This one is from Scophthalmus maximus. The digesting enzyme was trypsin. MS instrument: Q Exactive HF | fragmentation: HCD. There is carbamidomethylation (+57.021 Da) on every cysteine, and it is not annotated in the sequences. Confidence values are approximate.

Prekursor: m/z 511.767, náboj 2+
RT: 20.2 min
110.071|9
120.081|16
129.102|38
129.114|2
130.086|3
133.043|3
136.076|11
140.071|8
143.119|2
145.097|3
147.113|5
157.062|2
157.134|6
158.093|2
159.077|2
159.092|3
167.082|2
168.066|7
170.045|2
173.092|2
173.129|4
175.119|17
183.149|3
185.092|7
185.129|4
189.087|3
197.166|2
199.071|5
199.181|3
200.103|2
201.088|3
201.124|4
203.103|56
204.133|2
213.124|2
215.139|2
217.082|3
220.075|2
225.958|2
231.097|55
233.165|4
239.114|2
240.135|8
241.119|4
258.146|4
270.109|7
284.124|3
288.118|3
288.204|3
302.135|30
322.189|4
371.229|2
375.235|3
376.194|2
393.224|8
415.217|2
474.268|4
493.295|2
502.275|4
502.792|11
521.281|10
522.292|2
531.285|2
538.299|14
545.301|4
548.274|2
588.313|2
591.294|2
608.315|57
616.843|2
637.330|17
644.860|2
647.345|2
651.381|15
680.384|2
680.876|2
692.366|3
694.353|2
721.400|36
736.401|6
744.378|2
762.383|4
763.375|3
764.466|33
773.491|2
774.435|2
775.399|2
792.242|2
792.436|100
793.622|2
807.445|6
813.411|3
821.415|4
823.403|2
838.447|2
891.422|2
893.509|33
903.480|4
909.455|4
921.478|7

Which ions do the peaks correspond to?
175.119 (y1) | 322.189 (y2) | 393.224 (y3) | 521.281 (y4) | 608.315 (y5) | 721.400 (y6) | 792.436 (y7) | 921.478 (y8) | 231.097 (b2) | 302.135 (b3) | 415.217 (b4) | 158.093 (y1-NH3) | 376.194 (y3-NH3) | 591.294 (y5-NH3) | 284.124 (b3-H2O) | 203.103 (a2) | 157.134 (int(AL-CO)) | 173.092 (int(EA-CO)) | 173.129 (int(LS-CO)) | 185.129 (int(AL)) | 200.103 (int(QA)) | 201.088 (int(EA)) | 201.124 (int(LS)) | 120.081 (immonium F) | 129.114 (immonium R)

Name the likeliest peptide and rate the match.
TEALSQAFR
Reliability: 0.99
Likely interfering peptide: KELLYSIR, charge 2, m/z 511.31; its peaks: 258.146 (b2) | 288.204 (y2) | 371.229 (b3) | 375.235 (y3) | 538.299 (y4) | 651.381 (y5) | 764.466 (y6) | 893.509 (y7)